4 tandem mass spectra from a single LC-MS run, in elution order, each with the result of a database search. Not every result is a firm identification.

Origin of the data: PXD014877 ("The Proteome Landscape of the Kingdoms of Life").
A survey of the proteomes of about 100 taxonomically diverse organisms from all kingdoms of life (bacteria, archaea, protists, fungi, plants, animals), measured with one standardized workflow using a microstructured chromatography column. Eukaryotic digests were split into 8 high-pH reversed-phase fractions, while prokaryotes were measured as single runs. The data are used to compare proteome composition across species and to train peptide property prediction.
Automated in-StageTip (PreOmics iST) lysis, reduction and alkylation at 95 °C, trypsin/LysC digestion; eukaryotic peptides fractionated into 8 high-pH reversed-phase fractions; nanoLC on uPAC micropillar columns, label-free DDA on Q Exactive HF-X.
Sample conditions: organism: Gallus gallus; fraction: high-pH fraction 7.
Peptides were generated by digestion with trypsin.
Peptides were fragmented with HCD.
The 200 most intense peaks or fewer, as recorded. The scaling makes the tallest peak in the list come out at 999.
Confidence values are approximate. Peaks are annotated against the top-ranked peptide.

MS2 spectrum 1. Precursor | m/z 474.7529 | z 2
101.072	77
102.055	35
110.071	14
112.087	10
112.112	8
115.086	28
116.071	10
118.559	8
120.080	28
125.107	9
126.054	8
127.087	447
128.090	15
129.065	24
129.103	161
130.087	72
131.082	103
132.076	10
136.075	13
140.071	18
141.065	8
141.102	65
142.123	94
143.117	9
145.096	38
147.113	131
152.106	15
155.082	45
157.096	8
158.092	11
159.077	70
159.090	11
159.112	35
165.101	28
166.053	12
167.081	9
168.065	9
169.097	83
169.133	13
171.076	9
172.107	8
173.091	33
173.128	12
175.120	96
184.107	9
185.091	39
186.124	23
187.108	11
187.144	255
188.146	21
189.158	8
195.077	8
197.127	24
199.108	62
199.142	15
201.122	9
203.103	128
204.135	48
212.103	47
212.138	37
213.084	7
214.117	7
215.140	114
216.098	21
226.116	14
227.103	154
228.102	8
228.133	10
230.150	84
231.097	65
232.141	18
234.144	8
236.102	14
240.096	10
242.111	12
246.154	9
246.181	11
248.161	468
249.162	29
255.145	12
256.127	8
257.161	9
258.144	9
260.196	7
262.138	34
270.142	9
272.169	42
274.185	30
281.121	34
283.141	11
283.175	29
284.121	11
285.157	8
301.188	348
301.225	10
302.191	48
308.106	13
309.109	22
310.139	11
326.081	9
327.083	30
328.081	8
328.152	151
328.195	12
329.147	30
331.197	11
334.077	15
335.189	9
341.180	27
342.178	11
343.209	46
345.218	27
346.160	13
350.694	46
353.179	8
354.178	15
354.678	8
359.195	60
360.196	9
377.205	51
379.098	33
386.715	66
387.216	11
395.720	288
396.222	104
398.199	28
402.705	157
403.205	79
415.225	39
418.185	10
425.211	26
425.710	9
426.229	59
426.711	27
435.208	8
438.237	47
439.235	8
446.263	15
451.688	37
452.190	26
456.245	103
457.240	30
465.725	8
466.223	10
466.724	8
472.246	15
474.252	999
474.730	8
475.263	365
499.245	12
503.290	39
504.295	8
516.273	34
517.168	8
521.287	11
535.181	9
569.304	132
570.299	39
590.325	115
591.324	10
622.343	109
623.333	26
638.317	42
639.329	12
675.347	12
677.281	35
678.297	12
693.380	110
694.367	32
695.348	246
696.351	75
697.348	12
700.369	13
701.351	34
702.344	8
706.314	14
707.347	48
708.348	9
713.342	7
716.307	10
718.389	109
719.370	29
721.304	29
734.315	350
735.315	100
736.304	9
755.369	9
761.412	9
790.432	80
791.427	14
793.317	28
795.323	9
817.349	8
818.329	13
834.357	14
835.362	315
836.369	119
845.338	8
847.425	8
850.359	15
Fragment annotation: 248.16: y2, 395.72: y8^2+, 129.10: y1-H2O, 147.11: y1, 693.38: y7, 622.34: y6, 396.22: y8^2+ isotope, 456.25: internal-PATSV, 131.08: a2, 230.15: y2-H2O, 790.43: y8, 130.09: y1-NH3, 159.08: b2, 386.72: y8-H2O^2+, 359.20: internal-ATSV, 701.35: b8, 249.16: y2 isotope, 341.18: internal-APAT, 387.22: y8-H2O^2+ isotope, 228.13: a3, 360.20: internal-ATSV isotope, 256.13: b3, 141.07: b2-H2O
Likeliest peptide: SAPATSVSTK 65%

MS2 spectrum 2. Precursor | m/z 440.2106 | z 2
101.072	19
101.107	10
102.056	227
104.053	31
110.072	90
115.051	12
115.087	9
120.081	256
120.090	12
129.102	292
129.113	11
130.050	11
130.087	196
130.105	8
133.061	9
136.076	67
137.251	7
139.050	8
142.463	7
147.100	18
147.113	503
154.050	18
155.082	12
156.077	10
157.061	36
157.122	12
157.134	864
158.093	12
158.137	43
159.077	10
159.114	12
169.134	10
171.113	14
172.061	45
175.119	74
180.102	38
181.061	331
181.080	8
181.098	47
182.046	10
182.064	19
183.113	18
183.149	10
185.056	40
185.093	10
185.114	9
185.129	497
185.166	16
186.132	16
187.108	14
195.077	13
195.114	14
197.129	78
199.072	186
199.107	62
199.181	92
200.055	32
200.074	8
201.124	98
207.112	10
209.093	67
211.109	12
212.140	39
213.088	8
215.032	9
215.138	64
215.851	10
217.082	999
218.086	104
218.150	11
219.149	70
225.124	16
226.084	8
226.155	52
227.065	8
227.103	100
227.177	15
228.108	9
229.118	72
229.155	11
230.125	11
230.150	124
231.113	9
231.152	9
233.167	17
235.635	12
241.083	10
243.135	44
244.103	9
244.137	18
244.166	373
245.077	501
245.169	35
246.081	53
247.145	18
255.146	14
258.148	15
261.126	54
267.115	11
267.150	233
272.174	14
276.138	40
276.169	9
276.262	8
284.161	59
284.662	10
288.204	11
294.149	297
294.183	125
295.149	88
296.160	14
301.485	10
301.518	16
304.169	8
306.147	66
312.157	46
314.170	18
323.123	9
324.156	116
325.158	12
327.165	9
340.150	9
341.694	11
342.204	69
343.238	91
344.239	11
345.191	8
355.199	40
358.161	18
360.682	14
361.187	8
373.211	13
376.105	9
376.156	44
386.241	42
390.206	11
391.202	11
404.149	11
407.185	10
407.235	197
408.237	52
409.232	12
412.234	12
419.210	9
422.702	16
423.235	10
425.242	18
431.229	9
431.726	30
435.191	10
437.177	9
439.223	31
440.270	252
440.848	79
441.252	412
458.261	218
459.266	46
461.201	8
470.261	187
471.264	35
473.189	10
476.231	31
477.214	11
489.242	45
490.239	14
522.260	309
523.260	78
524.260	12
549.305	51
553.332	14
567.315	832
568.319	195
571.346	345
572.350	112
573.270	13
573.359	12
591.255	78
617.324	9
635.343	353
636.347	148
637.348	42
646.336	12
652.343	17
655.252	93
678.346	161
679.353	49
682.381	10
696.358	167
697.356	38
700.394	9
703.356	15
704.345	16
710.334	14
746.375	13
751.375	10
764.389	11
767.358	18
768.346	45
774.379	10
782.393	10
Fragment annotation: none
Likeliest peptide: no peptide assigned

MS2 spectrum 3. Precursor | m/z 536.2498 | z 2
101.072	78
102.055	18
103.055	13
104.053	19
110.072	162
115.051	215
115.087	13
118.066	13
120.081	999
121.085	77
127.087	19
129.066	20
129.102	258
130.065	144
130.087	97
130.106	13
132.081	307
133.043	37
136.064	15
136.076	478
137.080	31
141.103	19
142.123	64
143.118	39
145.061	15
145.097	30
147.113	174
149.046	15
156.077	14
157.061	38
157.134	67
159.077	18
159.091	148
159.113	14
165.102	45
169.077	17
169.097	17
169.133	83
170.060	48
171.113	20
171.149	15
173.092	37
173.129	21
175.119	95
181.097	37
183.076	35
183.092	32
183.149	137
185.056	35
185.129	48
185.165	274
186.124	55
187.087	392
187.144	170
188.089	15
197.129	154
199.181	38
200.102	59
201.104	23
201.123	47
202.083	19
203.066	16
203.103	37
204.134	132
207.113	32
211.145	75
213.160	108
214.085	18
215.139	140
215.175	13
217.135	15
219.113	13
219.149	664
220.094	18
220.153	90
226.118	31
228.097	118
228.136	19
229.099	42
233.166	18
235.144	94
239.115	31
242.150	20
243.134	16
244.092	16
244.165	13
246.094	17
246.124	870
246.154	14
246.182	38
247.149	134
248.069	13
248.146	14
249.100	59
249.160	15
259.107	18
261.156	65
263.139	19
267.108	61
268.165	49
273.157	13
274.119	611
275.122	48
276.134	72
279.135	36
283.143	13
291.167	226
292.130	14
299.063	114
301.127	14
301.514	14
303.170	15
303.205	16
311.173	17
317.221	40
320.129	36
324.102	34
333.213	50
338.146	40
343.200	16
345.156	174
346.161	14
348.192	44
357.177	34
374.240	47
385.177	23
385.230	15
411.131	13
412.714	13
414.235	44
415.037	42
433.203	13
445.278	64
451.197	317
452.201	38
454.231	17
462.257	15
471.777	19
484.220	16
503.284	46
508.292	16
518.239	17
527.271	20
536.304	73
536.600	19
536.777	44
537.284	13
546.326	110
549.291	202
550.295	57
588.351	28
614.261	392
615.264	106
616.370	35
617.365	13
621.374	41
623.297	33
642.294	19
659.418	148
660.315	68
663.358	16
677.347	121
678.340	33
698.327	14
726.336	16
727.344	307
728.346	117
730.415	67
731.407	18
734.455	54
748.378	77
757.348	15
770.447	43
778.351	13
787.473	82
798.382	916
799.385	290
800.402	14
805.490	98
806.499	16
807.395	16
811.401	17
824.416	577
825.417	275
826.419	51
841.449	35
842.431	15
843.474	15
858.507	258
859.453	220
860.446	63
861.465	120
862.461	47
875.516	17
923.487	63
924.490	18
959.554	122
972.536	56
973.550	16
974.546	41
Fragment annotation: 798.38: y7, 246.12: a2, 274.12: b2, 136.08: Imm-Y, 614.26: y5, 451.20: y4, 727.34: y6, 799.39: y7 isotope, 129.10: y1-H2O, 291.17: y3, 345.16: b3, 147.11: y1, 159.09: Imm-W, 204.13: y2, 728.35: y6 isotope, 615.26: y5 isotope, 130.09: y1-NH3, 186.12: y2-H2O, 275.12: b2 isotope, 348.19: internal-ALY, 452.20: y4 isotope, 133.04: Imm-C(cam), 137.08: Imm-Y isotope, 484.22: y8-NH3^2+, 346.16: b3 isotope, 130.11: y1-H2O isotope, 411.13: internal-YC(+57.02)S, 273.16: y3-H2O
Likeliest peptide: SWALYC(+57.02)SGK 99%
Looks chimeric with: ITAQLTGAIGK, 2+, precursor 536.82. Ions: 215.14: b2, 317.22: y3, 414.24: b4, 445.28: y5, 546.33: y6, 787.47: y8, 858.51: y9, 959.55: y10

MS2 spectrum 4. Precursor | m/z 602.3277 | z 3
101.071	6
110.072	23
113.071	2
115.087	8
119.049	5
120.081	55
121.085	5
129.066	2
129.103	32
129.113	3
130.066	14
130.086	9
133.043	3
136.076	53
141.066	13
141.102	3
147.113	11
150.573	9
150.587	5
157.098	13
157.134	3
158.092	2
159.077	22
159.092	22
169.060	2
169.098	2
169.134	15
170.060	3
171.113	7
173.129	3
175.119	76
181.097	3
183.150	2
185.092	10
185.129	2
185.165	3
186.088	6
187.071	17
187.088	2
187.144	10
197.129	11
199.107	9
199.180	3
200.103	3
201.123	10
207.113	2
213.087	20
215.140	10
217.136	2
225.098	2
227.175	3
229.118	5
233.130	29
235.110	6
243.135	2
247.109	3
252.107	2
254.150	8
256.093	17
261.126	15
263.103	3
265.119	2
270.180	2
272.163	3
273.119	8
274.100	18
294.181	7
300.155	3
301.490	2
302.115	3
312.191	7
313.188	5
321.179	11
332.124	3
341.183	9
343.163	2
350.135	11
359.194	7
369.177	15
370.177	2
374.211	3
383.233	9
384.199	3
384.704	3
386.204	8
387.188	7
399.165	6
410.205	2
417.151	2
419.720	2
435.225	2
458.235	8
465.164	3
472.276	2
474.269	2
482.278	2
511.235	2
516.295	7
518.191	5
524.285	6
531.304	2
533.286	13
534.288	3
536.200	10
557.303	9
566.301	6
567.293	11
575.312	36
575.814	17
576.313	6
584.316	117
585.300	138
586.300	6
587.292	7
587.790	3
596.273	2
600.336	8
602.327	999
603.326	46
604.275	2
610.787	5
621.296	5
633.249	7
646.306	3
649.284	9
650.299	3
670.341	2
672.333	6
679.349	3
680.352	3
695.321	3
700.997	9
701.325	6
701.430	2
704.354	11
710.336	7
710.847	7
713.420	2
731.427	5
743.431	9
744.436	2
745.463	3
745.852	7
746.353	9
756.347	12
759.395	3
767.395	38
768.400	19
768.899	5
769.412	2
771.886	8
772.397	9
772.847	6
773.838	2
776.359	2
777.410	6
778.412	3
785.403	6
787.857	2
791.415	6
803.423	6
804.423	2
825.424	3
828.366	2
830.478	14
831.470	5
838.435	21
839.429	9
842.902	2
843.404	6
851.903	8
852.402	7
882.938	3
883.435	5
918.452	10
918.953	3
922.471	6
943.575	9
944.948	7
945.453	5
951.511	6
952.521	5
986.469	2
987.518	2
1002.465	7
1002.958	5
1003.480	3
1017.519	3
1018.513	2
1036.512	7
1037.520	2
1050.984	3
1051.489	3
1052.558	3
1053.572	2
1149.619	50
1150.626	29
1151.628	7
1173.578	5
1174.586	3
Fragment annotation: 602.33: precursor^3+, 175.12: y1, 120.08: Imm-F, 1149.62: y10, 767.40: y6, 575.31: y10^2+, 129.10: a2, 1150.63: y10 isotope, 110.07: Imm-H, 838.44: y7, 768.40: y6 isotope, 575.81: y10^2+ isotope, 157.10: b2, 533.29: y4, 383.23: internal-PTIA, 254.15: internal-GTI-H2O, 387.19: internal-IDGT, 294.18: internal-TIP-H2O, 1151.63: y10 2nd isotope, 312.19: internal-TIP, 566.30: y10-H2O^2+, 576.31: y10^2+ 2nd isotope, 951.51: y8, 121.09: Imm-F isotope, 952.52: y8 isotope, 1052.56: y9, 384.20: y6^2+, 272.16: internal-GTI, 759.40: y14-H2O^2+, 534.29: y4 isotope, 129.11: Imm-R, 384.70: y6^2+ isotope, 670.34: y5, 419.72: y7^2+, 158.09: y1-NH3, 270.18: b3
Likeliest peptide: GVIDGTIPTIAPHPNFR 90%
Looks chimeric with: ADFSDIPYPDWC(+57.02)GQAIHNHLDVHSSK, 5+, precursor 602.68. Ions: 147.11: y1, 187.07: b2, 321.18: y3, 458.24: y4, 536.20: b5, 557.30: y5, 649.28: b6, 672.33: y6, 922.47: y8, 1036.51: y9, 1173.58: y10